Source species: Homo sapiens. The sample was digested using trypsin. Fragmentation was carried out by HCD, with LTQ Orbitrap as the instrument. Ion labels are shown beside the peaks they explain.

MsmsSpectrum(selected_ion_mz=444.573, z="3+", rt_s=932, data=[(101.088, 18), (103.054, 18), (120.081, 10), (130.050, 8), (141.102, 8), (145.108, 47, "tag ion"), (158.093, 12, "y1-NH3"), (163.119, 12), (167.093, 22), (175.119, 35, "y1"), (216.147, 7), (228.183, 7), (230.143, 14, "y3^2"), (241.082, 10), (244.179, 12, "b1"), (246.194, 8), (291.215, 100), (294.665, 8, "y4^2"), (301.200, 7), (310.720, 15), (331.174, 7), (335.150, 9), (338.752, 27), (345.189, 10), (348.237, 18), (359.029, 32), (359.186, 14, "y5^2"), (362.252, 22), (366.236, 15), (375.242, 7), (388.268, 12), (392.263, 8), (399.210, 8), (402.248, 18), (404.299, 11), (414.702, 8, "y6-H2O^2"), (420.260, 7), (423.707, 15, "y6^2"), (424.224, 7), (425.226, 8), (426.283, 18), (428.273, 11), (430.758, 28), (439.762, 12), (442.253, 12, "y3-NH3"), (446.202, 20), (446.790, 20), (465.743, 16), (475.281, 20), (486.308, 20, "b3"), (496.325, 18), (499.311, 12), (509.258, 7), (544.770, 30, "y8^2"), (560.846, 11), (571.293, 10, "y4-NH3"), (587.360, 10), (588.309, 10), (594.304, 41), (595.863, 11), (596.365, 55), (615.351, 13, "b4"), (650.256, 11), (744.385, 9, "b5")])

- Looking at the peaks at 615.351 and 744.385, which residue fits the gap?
  For a gap of 129.034, the match is glutamate (E), with residue mass 129.043.

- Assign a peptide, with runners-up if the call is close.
  1. [+144.1021]-VLEEEEQRR - 99%

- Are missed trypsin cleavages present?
  The enzyme failed to cut after R8, giving a count of 1.

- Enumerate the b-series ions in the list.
  b1, b3, b4 and b5.

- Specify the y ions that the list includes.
  y1, y3, y4, y5, y6 and y8.

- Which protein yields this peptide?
  Caldesmon (CALD1, Q05682), residues 578 to 586.